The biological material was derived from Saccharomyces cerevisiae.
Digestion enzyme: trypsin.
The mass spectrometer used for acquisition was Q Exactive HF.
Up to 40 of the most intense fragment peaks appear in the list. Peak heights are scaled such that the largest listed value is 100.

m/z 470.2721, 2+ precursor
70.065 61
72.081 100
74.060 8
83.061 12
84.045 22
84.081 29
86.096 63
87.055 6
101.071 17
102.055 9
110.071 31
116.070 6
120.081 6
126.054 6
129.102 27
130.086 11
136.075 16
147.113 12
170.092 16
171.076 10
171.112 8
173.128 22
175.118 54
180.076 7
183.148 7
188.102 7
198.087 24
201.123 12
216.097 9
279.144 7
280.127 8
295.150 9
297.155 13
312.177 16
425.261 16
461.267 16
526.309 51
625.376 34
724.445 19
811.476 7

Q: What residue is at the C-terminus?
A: Arginine (R).

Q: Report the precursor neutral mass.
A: The calculation (m/z − 1.00728) × 2 returns 938.530 Da.

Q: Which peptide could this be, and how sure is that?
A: {"QSVVTIHR": "99%"}

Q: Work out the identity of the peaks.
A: 72.081 -> immonium V | 86.096 -> immonium L/I | 175.118 -> y(1) | 526.309 -> y(4) | 625.376 -> y(5) | 110.071 -> immonium H | 198.087 -> b(2)-H2O | 173.128 -> internal VT-CO | 84.045 -> immonium Q-NH3 | 724.445 -> y(6) | 101.071 -> a(1) | 312.177 -> y(2) | 425.261 -> y(3) | 461.267 -> prec-H2O++ | 297.155 -> b(3)-H2O | 201.123 -> internal VT | 216.097 -> b(2) | 295.150 -> y(2)-NH3 | 74.060 -> immonium T | 811.476 -> y(7) | 188.102 -> a(2)

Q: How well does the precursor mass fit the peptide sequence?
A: Computed m/z 470.2722, giving -0.1 ppm error.

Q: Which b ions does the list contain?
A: b2.

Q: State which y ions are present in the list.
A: y1, y2, y3, y4, y5, y6 and y7.

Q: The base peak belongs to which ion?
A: The signal at m/z 72.081 corresponds to immonium V, namely the immonium ion of valine.